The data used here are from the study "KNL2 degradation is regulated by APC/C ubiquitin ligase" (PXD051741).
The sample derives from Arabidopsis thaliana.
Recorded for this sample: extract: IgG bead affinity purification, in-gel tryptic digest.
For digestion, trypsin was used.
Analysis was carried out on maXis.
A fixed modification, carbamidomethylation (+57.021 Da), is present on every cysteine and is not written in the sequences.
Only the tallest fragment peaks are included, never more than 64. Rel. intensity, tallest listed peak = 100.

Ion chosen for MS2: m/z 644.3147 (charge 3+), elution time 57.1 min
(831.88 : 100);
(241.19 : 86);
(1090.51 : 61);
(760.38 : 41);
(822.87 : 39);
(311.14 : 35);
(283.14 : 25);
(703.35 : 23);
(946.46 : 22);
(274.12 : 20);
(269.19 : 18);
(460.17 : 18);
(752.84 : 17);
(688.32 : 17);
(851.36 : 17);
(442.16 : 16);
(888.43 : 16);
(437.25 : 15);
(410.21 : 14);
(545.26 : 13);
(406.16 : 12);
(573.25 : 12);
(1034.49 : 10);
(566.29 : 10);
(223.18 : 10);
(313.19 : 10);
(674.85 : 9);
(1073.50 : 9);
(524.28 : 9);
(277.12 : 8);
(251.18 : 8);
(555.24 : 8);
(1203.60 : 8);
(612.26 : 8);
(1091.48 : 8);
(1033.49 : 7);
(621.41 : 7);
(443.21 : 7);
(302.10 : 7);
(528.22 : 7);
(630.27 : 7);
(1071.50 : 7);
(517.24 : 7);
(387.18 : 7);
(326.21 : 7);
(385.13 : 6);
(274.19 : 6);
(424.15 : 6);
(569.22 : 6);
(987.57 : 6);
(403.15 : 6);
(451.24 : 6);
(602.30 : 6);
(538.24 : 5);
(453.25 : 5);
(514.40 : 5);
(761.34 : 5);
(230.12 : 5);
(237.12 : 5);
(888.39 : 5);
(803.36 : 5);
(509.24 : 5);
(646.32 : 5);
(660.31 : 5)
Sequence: [Acetyl]-LIGTEGDIGSWGHEYVR (80%)
Measured neutral mass: 1929.922 Da
Peak assignments:
ion	m/z
y2	274.19
y3	437.25
y4	566.29
y5	703.35
y6	760.38
y7	946.46
y8	1033.49
y8^2+	517.24
y9	1090.51
y10	1203.60
y10^2+	602.30
y12^2+	688.32
y13^2+	752.84
y14^2+	803.36
y15^2+	831.88
y16^2+	888.43
b2	269.19
b3	326.21
y9-NH3	1073.50
y15-H2O^2+	822.87
b2-H2O	251.18
a2	241.19
internal-SW	274.12
internal-EGD	302.10
internal-TEGD	403.15